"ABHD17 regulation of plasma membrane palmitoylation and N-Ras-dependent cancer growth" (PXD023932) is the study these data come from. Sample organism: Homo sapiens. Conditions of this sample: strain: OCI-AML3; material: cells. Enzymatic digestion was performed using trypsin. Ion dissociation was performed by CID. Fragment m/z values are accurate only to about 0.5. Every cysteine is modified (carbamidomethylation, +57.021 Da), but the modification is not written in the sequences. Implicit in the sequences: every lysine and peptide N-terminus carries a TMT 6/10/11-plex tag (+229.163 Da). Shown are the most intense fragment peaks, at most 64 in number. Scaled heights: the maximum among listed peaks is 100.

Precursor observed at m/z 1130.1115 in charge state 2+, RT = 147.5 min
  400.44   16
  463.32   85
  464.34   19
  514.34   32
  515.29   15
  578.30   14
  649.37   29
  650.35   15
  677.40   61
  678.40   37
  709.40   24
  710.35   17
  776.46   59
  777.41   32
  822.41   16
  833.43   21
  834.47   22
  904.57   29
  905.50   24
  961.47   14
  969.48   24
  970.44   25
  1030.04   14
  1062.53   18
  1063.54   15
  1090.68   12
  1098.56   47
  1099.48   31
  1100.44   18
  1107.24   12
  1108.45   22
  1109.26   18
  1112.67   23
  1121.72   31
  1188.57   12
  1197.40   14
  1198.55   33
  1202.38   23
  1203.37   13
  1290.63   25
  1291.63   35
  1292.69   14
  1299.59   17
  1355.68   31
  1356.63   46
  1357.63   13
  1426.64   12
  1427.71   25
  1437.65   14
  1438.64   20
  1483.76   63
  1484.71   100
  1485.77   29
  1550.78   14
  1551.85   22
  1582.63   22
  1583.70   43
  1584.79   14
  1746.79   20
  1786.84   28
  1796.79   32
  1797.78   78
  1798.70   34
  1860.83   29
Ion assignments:
y2 +SK 463.32
y3 +D 578.30
y4 +M 709.40
y5 +I 822.41
y6 +F 969.48
y7 +E 1098.56
y10 +GTV 1355.68
y11 +A 1426.64
y12 +G 1483.76
b3 +AVN 514.34
b4 +Y 677.40
b5 +V 776.46
b6 +G 833.43
b7 +A 904.57
b8 +G 961.47
b9 +T 1062.53
b11 +VE 1290.63
b12 +F 1437.65
b13 +I 1550.78
b15 +MD 1796.79
a4 649.37
y2 isotope 464.34
b5 isotope 777.41
b9 isotope 1063.54
y7 isotope 1099.48
Peptide candidates:
#1 AVNYVGAGTVEFIMDSK | firm
Calculated mass: 2258.2023 Da
Explained intensity: 43%
Precursor neutral mass: 2258.208 Da
Stretches of unproven order: A1-N3, S16-K17